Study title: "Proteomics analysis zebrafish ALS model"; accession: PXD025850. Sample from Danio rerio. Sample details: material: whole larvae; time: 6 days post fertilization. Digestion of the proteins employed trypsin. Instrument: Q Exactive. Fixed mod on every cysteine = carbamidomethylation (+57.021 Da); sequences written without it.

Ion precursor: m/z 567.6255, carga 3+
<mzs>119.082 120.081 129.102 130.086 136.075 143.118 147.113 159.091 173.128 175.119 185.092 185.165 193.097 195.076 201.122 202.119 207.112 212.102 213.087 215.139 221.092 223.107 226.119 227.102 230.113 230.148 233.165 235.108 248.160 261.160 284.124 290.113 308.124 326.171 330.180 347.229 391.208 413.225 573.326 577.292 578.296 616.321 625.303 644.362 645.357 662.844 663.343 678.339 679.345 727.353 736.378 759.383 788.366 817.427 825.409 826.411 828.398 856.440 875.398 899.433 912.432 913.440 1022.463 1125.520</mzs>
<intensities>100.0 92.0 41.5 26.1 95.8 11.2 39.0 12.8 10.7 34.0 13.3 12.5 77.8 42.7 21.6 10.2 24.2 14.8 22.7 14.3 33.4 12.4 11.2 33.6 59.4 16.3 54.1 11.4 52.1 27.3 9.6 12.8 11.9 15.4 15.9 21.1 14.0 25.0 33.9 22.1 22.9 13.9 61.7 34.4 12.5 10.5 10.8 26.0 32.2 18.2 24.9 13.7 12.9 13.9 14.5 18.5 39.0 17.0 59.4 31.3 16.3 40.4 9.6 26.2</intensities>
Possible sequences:
1. TQFSRPGAPDAPEVTK (0.99)
Mods: none
Molecular formula: C74H117N21O25
Calculated monoisotopic mass: 1699.8529 Da
Precursor mass error: +1.0 ppm
Explained intensity: 36%
Bonds covered: 9 of 15
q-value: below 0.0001
Source protein: Titin isoform X1 (ttn.1, A0AC58GHJ4)
Residues: 12671-12686
Residues the ladder does not order: T1-Q2, S4-A8, P12-E13
Marked peaks: 120.081 immonium F, 129.102 y1-H2O, 130.086 y1-NH3, 147.113 y1, 202.119 a2, 212.102 b2-H2O, 213.087 b2-NH3, 226.119 internal-PGA, 230.113 b2, 230.148 y2-H2O, 248.160 y2, 284.124 internal-APD, 326.171 internal-PEV, 347.229 y3, 391.208 internal-FSR, 573.326 y5, 644.362 y6, 662.844 y13^2, 663.343 y13^2 M+1, 727.353 b14^2, 736.378 y14^2, 759.383 y7, 828.398 b8-NH3, 856.440 y8